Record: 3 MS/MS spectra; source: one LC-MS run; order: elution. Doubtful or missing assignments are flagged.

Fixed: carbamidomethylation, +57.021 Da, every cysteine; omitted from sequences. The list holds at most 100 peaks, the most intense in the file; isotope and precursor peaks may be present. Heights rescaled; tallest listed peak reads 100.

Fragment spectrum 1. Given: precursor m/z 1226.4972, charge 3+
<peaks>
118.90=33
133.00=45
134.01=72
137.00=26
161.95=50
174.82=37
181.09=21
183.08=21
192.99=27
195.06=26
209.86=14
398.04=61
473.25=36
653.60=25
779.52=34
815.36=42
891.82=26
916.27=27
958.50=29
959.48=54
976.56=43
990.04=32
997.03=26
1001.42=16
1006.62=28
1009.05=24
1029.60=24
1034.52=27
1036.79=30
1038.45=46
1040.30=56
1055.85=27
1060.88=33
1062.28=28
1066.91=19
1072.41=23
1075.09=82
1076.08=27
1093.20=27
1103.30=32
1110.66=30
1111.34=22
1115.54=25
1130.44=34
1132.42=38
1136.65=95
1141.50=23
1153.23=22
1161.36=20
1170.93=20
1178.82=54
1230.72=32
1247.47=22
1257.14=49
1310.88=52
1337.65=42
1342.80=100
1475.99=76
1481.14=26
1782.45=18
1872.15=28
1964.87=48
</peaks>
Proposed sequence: no confident match

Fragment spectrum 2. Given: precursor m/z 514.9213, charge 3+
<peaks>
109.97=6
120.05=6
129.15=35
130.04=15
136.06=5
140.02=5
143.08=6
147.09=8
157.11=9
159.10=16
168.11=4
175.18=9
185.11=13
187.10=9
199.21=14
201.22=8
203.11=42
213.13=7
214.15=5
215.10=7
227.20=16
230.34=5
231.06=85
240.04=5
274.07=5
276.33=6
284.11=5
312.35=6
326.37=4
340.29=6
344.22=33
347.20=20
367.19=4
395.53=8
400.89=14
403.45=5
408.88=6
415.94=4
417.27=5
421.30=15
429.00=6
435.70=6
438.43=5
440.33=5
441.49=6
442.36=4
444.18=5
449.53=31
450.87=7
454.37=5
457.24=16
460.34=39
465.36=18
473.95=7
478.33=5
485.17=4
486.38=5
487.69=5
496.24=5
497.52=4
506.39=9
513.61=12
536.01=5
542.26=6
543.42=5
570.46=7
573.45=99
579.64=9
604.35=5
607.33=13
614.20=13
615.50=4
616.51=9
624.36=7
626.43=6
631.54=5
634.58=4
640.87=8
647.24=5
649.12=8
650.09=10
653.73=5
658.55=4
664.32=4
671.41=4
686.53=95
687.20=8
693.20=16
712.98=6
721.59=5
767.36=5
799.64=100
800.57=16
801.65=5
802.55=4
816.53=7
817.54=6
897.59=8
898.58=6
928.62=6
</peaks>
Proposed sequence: unassigned

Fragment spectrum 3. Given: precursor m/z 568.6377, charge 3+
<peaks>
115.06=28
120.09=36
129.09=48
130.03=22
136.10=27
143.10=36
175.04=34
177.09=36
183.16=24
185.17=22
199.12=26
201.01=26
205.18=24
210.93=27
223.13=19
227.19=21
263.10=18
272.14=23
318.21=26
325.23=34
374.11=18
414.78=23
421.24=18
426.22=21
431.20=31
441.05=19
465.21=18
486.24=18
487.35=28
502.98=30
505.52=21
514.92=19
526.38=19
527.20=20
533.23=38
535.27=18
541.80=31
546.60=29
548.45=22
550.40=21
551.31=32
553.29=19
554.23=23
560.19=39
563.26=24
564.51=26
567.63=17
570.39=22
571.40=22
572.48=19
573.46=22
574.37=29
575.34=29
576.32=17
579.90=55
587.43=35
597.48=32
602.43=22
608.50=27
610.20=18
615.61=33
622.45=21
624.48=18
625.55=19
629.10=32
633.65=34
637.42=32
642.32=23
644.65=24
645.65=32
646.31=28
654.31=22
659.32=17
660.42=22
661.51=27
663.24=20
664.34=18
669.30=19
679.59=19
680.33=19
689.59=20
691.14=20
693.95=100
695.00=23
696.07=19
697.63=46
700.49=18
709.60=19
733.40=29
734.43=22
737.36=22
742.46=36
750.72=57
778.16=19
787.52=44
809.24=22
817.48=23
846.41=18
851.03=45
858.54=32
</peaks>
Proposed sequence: GFLLDEEIKVQQER 90%
Theoretical neutral mass: 1702.8890 Da
Error: +1.3 ppm
Bond coverage: 8 of 13
Peak identities:
y11++ 693.95
y12++ 750.72
y9++ 579.90
y6 787.52
y4 560.19
a2 177.09
imm(F) 120.09
y1 175.04
y10++ 637.42
b4 431.20
b3 318.21
b2 205.18
y5 659.32

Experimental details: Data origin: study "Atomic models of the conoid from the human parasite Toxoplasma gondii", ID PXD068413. Material from Toxoplasma gondii was analysed. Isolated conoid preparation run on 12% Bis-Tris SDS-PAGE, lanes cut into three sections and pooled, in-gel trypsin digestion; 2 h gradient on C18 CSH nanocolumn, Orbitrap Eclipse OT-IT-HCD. The enzyme used for digestion was trypsin. Instrument used: Orbitrap Eclipse. Expect fragment mass errors of up to 0.5 m/z.